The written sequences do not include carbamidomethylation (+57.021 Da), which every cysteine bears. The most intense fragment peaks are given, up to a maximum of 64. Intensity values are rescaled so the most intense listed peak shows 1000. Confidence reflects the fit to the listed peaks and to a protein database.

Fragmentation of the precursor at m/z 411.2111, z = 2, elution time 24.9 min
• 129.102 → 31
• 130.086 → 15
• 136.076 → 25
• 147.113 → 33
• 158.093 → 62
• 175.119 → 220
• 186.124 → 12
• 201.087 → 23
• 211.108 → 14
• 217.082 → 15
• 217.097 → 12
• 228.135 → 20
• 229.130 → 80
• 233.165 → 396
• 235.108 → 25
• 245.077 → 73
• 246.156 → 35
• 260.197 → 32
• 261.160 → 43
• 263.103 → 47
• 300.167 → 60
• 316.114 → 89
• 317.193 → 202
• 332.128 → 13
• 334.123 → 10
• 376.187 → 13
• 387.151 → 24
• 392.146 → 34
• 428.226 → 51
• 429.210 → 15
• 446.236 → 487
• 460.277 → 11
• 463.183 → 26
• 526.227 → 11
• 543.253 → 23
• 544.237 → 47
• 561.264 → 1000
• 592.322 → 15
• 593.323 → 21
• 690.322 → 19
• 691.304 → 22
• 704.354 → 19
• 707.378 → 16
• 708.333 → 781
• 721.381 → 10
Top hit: IFDEAAR [99%]
Modifications: none | Molecular formula: C36H56N10O12 | Intensity explained: 92% | Cleavages seen: 6 of 6 | Organism: Sulfurospirillum multivorans | Observed mass: 820.408 Da
Ion assignments: 175.119 is y(1), 246.156 is y(2), 317.193 is y(3), 446.236 is y(4), 561.264 is y(5), 708.333 is y(6), 261.160 is b(2), 376.187 is b(3), 158.093 is y(1)-NH3, 229.130 is y(2)-NH3, 300.167 is y(3)-NH3, 428.226 is y(4)-H2O, 429.210 is y(4)-NH3, 543.253 is y(5)-H2O, 544.237 is y(5)-NH3, 690.322 is y(6)-H2O, 691.304 is y(6)-NH3, 233.165 is a(2), 201.087 is internal EA, 217.082 is internal DE-CO, 235.108 is internal FD-CO, 245.077 is internal DE, 263.103 is internal FD, 316.114 is internal DEA, 387.151 is internal DEAA, 392.146 is internal FDE, 463.183 is internal FDEA

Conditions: Species listed for the study: Sulfurospirillum multivorans and Sulfurospirillum cavolei NBRC 109482. The sample: material: cells; extract: crude extract, short SDS gel cleanup. The protease used was trypsin. Peptides were fragmented with HCD and the spectra were recorded on Orbitrap Fusion.